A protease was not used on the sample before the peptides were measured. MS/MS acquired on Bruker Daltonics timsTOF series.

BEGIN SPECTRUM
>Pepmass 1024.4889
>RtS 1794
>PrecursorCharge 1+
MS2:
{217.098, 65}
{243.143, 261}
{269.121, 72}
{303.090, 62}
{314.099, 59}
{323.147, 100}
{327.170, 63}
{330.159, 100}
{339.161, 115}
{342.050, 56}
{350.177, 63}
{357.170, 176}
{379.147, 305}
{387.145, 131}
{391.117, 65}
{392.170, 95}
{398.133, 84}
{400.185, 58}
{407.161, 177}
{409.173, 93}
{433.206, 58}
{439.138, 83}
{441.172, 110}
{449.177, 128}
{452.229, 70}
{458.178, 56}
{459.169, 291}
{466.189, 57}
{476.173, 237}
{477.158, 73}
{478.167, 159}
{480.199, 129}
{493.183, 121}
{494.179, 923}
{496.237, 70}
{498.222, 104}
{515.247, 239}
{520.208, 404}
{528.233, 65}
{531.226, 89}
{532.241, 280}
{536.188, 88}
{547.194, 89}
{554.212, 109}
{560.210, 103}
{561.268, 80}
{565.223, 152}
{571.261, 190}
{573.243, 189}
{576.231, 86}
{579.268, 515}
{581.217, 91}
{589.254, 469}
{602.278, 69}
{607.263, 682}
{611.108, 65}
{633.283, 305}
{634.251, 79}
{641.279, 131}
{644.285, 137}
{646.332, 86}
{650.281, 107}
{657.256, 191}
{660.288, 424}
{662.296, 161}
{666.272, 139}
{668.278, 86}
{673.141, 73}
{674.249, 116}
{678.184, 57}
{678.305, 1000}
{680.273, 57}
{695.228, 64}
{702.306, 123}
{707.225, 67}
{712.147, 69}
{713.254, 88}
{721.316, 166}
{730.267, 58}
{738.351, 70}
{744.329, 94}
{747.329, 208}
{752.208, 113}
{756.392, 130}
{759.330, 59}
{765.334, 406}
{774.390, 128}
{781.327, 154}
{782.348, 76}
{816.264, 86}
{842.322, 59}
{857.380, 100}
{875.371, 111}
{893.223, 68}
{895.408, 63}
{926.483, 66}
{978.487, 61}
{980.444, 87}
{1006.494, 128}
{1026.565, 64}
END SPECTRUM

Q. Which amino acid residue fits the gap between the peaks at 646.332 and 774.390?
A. Gap of 128.058 observed, consistent with residue mass 128.059 for glutamine (Q).

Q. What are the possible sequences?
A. SYQDLASQI, 99%

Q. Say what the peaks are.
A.
m/z 357.170: internal QDL
m/z 379.147: b3
m/z 466.189: a4
m/z 476.173: b4-H2O
m/z 477.158: b4-NH3
m/z 494.179: b4
m/z 579.268: a5
m/z 589.254: b5-H2O
m/z 607.263: b5
m/z 646.332: y6
m/z 660.288: b6-H2O
m/z 678.305: b6
m/z 747.329: b7-H2O
m/z 756.392: y7-H2O
m/z 765.334: b7
m/z 774.390: y7
m/z 875.371: b8-H2O
m/z 1006.494: precursor-H2O